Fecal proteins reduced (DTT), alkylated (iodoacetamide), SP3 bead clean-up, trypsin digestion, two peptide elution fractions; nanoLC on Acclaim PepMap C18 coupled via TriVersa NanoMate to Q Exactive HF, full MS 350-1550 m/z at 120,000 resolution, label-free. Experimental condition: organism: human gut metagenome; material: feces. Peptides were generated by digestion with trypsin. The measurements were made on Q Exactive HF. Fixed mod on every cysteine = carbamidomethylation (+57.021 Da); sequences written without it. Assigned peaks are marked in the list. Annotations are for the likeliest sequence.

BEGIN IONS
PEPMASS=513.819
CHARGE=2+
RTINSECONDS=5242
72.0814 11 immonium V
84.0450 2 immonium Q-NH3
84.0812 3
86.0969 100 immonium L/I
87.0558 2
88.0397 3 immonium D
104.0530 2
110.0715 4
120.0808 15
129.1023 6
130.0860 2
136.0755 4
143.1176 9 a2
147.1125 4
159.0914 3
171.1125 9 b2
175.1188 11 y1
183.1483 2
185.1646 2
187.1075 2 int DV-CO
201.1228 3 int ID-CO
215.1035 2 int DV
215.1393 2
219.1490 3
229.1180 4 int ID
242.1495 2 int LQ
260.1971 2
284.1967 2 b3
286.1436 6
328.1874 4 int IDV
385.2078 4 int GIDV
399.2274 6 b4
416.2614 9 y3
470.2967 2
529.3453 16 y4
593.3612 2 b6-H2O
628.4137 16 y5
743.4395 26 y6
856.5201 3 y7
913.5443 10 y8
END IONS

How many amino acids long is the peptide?
Number of residues: 9.

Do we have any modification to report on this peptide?
The answer is no.

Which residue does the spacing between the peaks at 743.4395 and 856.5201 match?
The match is leucine or isoleucine (L/I): gap 113.0806, residue mass 113.0841.

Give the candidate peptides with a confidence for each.
#1 LGIDVILQR (0.99)

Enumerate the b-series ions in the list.
b2, b3 and b4.

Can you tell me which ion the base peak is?
Ion: immonium L/I. m/z: 86.0969. Corresponds to the immonium ion of leucine or isoleucine.

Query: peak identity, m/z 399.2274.
The ion b4 gives the peak at m/z 399.2274; it corresponds to the first 4 residues (LGID), charge 1+.

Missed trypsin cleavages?
No.